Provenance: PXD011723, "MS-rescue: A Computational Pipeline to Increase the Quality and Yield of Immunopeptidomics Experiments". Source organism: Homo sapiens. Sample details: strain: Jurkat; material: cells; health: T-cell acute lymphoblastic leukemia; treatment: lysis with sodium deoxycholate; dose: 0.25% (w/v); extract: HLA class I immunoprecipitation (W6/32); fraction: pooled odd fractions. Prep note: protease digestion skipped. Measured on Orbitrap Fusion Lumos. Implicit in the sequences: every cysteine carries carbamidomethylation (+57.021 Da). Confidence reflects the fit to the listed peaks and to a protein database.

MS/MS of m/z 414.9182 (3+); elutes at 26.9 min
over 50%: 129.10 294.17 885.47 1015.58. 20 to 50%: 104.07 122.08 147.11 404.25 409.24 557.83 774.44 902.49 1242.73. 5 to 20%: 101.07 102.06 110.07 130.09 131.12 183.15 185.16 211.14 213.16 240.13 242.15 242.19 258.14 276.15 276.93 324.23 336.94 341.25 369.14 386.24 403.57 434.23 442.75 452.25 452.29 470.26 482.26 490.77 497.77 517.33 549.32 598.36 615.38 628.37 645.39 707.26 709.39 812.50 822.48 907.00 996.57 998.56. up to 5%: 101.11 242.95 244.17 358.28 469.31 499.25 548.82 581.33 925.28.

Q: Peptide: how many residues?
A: It has 10 residues.

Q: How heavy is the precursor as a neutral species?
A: 1241.733 Da. Working: subtract the proton mass 1.00728 from the m/z, then multiply by 3.

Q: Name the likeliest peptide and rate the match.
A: KVLQEQIKEK
Confidence: 99%

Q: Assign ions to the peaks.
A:
* 101.07 = imm Q
* 101.11 = a1
* 102.06 = imm E
* 129.10 = y1-H2O
* 130.09 = y1-NH3
* 147.11 = y1
* 185.16 = int. VL-CO
* 211.14 = b2-NH3
* 213.16 = int. VL
* 242.15 = int. LQ
* 242.19 = int. IK
* 258.14 = y2-H2O
* 276.15 = y2
* 324.23 = b3-NH3
* 341.25 = b3
* 386.24 = y3-H2O
* 404.25 = y3
* 409.24 = prec-NH3+++
* 442.75 = y7-H2O++
* 452.29 = b4-NH3
* 469.31 = b4
* 470.26 = int. VLQE
* 499.25 = int. LQEQ
* 517.33 = y4
* 548.82 = b9++
* 549.32 = y9-NH3++
* 557.83 = y9++
* 581.33 = b5-NH3
* 598.36 = b5
* 628.37 = y5-NH3
* 645.39 = y5
* 709.39 = b6-NH3
* 774.44 = y6
* 885.47 = y7-NH3
* 902.49 = y7
* 998.56 = y8-NH3
* 1015.58 = y8